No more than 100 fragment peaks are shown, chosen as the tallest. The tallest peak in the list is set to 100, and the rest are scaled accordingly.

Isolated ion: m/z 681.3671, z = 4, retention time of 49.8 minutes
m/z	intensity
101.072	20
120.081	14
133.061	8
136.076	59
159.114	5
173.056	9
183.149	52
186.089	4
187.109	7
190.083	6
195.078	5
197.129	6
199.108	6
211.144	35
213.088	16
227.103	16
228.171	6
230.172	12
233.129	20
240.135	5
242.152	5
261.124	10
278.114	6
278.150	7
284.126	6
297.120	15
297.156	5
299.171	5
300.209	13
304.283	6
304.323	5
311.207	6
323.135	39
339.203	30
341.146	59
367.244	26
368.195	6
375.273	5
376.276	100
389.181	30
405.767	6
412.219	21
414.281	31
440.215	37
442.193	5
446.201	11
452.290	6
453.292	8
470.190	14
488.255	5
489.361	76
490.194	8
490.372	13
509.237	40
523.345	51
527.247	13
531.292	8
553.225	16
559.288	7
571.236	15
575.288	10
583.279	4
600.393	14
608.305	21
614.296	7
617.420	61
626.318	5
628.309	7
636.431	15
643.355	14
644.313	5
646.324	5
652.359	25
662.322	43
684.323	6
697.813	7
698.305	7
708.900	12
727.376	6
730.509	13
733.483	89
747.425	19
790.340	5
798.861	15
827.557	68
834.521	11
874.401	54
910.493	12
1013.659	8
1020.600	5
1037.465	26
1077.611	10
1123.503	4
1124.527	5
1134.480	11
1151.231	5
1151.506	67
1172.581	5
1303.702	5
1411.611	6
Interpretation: [TMT6plex]-EESSPDYNPYQGISVPLQLK[TMT6plex], probability 99%
Mods: a TMT 6/10/11-plex tag on the N-terminus and a TMT 6/10/11-plex tag on K20 | Elemental formula: C117[13C]8H194N26[15N]2O39 | Calculated mass: 2721.4267 Da | Backbone bonds with an ion: 13 of 19 | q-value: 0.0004 | Taxon: Rattus norvegicus | Precursor neutral mass: 2721.439 Da
What each peak is: 101.072 = imm Q; 136.076 = imm Y; 230.172 = cleaved tag; 299.171 = internal QGI; 339.203 = internal PLQ; 376.276 = y1; 389.181 = internal PYQ; 405.767 = y5-NH3^2+; 414.281 = y5^2+; 446.201 = internal PYQG; 452.290 = internal PLQL; 488.255 = b2; 489.361 = y2; 490.194 = internal PDYN; 559.288 = internal PYQGI; 575.288 = b3; 600.393 = y3-NH3; 617.420 = y3; 644.313 = b4-H2O; 646.324 = internal PYQGIS; 662.322 = b4; 730.509 = y4; 827.557 = y5; 874.401 = b6; 1013.659 = y7; 1037.465 = b7; 1134.480 = b8-NH3; 1151.506 = b8; 1411.611 = b10

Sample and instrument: Source organism: Rattus norvegicus. Sample details: material: adenohypophysis; multiplexed conditions: negative control and GnRH (gonadorelin) treated. Proteolysis was carried out with trypsin. Fragmentation: HCD; instrument: Q Exactive HF.